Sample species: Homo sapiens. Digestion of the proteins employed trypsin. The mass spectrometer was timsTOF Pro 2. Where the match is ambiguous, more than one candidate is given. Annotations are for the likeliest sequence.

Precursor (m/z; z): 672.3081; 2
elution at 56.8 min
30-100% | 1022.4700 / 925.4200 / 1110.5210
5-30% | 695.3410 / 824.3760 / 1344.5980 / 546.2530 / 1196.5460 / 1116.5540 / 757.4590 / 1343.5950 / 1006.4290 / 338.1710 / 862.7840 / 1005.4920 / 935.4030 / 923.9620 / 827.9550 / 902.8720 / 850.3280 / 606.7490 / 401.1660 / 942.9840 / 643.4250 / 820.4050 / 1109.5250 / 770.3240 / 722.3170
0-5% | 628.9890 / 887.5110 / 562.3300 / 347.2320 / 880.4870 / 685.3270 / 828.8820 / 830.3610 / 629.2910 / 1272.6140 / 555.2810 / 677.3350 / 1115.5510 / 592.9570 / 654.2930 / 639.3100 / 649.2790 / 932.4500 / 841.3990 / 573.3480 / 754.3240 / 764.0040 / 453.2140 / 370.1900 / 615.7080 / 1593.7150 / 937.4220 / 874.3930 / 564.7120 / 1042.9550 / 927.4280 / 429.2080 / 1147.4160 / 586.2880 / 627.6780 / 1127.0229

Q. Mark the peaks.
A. y3 at 453.2140 | y9-H2O++ at 546.2530 | b6 at 649.2790 | y5-H2O at 677.3350 | y5 at 695.3410 | y6 at 824.3760 | y7 at 925.4200 | b9 at 1006.4290 | y8 at 1022.4700 | y9 at 1109.5250 | y10 at 1196.5460

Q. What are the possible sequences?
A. FSSPTEELDYR
Assignment confidence: confident, 99%

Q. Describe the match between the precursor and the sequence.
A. The error is -1.8 ppm, given a calculated m/z of 672.3093.

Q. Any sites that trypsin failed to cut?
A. Count: 0.

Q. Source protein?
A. Transforming acidic coiled-coil-containing protein 2 (TACC2, O95359), residues 2510 to 2520.

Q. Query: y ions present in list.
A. y3, y5, y6, y7, y8, y9 and y10.